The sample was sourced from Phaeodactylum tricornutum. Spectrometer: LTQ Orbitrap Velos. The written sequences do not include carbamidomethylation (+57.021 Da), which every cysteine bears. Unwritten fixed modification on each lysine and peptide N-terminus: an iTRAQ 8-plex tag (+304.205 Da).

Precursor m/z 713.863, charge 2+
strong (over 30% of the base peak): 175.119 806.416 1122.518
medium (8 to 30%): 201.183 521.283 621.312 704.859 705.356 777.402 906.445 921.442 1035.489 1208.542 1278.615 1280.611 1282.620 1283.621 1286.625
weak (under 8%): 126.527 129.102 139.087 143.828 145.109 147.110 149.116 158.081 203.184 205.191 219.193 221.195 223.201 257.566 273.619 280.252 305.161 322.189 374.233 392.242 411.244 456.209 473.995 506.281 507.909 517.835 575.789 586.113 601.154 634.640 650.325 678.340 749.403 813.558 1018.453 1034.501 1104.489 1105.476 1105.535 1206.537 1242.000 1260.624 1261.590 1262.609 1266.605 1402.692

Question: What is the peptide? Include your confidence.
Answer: SNDGVEQAFR - very strong

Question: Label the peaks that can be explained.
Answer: {"175.119": "y1", "305.161": "y2-NH3", "322.189": "y2", "392.242": "b1", "506.281": "b2", "521.283": "y4", "621.312": "b3", "650.325": "y5", "678.340": "b4", "704.859": "prec-H2O++", "705.356": "prec-NH3++", "749.403": "y6", "777.402": "b5", "806.416": "y7", "906.445": "b6", "921.442": "y8", "1018.453": "y9-NH3", "1034.501": "b7", "1035.489": "y9", "1105.535": "b8"}